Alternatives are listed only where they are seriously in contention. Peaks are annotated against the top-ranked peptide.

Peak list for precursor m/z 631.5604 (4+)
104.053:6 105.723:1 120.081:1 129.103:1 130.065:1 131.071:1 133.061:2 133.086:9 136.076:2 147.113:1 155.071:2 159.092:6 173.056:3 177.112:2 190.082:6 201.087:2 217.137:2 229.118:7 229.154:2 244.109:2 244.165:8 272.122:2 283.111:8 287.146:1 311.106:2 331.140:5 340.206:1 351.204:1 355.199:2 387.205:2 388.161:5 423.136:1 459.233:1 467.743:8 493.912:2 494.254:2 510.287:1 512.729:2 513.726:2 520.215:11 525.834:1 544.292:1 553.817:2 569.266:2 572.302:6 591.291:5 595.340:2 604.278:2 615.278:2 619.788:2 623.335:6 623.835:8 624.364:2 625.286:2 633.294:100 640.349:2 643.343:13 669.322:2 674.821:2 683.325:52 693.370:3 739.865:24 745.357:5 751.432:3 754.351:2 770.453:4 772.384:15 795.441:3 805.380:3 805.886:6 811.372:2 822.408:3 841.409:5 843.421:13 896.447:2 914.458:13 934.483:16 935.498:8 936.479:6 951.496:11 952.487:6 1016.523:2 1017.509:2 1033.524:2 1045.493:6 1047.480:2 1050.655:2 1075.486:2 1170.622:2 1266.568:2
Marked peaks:
147.11 → y1 +K
244.17 → y2 +P
572.30 → y5 +QAE
643.34 → y6 +A
772.38 → y7 +E
843.42 → y8 +A
914.46 → y9 +A
1045.49 → y10 +M
512.73 → b8(2+)
569.27 → b9(2+) +L
1266.57 → b10 +E
683.33 → b11(2+) +V
739.87 → b12(2+) +L
805.38 → b13(2+) +M
129.10 → y1-H2O
355.20 → y3-H2O
896.45 → y9-H2O
625.29 → b10-NH3(2+)
674.82 → b11-NH3(2+)
272.12 → AAE internal
387.21 → LMAA internal
104.05 → imm M
136.08 → imm Y
Candidate sequences:
- RPYPHDEELEVLMAAEAQAEPK (0.99)
Mods: none | Elemental formula: C110H171N29O37S | Calculated mass: 2522.2111 Da | Mass error: +0.5 ppm | Share of listed intensity explained: 35% | Bond coverage: 12 of 21 | Protein match: Microtubule-associated protein 2 (Map2, P15146) | Protein positions: 1329-1350 | Organism: Rattus norvegicus | Observed mass: 2522.212 Da

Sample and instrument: Sampled organism(s): Rattus norvegicus. Proteins were subjected to digestion with trypsin. Which fragmentation method? HCD.